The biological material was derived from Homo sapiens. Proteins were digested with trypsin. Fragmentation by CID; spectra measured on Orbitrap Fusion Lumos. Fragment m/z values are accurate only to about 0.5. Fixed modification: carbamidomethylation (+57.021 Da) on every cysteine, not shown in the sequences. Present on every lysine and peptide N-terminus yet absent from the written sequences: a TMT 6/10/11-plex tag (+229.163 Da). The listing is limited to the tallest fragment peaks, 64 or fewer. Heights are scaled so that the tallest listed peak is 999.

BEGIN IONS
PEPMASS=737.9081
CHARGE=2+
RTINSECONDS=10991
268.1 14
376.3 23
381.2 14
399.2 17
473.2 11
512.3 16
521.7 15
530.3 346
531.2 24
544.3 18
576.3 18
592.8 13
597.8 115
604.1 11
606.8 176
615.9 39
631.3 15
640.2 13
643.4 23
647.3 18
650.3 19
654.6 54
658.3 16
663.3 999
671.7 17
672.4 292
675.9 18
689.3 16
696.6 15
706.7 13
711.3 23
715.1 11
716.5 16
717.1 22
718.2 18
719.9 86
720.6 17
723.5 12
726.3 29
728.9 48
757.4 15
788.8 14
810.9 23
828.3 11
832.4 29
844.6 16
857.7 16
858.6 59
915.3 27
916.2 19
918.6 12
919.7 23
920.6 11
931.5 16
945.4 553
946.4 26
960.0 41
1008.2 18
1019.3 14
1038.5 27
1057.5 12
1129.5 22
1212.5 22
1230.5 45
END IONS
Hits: {"WQSSNLPSTLL": 0.99}
Chemical formula: C64[13C]4H108N15[15N]O20; Theoretical neutral mass: 1473.8030 Da; Mass error: -0.9 ppm; Share of listed intensity explained: 30%; Bonds covered: 4 of 10; Source protein: Zinc finger and BTB domain-containing protein 5 (ZBTB5, O15062); Organism: Homo sapiens; Neutral mass: 1473.802 Da
Marked peaks:
ion	m/z
y5	530.3
y5 isotope	531.2
y6	643.4
parent-H2O++	728.9
b5	832.4
b6	945.4
b6 isotope	946.4
b8	1129.5
b9-H2O	1212.5
b9	1230.5